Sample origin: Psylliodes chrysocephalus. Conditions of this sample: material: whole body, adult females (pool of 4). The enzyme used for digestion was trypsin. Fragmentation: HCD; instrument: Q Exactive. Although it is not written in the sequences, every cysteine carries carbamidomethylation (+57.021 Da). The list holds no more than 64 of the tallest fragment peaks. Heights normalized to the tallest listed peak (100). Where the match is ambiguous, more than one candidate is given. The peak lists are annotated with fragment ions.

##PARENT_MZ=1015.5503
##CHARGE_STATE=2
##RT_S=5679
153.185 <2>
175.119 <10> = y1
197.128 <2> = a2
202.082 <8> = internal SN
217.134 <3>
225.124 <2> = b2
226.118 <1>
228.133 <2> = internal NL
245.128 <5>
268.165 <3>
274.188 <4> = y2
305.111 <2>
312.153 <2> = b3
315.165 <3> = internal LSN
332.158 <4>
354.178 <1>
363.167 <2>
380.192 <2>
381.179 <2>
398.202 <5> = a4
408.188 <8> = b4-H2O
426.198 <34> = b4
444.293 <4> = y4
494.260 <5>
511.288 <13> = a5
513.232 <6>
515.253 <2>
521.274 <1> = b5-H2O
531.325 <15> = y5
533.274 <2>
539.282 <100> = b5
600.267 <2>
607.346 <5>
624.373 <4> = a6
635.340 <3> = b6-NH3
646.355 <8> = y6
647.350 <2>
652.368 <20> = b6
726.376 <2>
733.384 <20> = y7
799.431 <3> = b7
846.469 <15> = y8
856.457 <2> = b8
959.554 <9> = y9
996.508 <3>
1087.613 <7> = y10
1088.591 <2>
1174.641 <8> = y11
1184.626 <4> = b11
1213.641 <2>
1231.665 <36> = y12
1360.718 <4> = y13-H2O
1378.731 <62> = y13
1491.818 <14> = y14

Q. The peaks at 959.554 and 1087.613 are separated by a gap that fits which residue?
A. Gap: 128.059 | Match: glutamine (Q) | Residue mass: 128.059

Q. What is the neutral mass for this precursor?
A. 2029.086 Da, the result of (m/z minus 1.00728) times 2.

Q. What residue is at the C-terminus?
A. Arginine, R.

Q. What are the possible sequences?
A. (-17.03)-QLSNLIFGSQLLSDSGLVR
Confidence: high, 99%
Alternatives: -

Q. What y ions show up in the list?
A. y1, y2, y4, y5, y6, y7, y8, y9, y10, y11, y12, y13 and y14.

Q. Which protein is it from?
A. ER membrane protein complex subunit 1 (PSYICH_LOCUS14449, A0A9P0D858), residues 405 to 423.

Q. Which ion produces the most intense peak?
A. The ion b5 gives the peak at m/z 539.282; it corresponds to the first 5 residues (QLSNL), charge 1+.